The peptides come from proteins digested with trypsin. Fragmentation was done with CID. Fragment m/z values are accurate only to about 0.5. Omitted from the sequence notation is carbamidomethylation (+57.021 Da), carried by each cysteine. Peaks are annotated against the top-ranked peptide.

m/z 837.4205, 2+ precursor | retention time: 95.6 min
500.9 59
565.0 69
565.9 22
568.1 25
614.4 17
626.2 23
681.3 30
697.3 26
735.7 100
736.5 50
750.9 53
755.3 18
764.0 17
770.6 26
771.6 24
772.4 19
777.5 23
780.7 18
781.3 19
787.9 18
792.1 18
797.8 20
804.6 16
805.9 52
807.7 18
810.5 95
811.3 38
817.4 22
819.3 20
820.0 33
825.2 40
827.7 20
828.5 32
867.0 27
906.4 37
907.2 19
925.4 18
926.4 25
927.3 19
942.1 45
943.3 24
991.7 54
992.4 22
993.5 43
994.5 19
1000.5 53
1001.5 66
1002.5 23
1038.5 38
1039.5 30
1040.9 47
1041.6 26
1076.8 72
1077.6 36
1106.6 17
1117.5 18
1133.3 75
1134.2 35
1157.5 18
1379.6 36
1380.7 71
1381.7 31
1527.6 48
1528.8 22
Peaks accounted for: 568.1: b(6); 681.3: b(7); 777.5: y(6); 828.5: precursor-H2O²⁺; 906.4: y(7); 993.5: y(8); 994.5: y(8) 13C; 1106.6: y(9); 1157.5: b(11); 1527.6: b(14); 1528.8: b(14) 13C
Peptide call: [Gln->pyro-Glu]-QQADAALSEFLQEIK
Estimated confidence: 90%
Modifications: cyclisation to pyroglutamate on the N-terminus; Elemental formula: C74H116N18O26; Theoretical neutral mass: 1672.8308 Da; Explained intensity: 14%; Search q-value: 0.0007; Measured neutral mass: 1672.826 Da; Order not fixed by the main ion series: Q1-A6, F10-L11, Q12-I14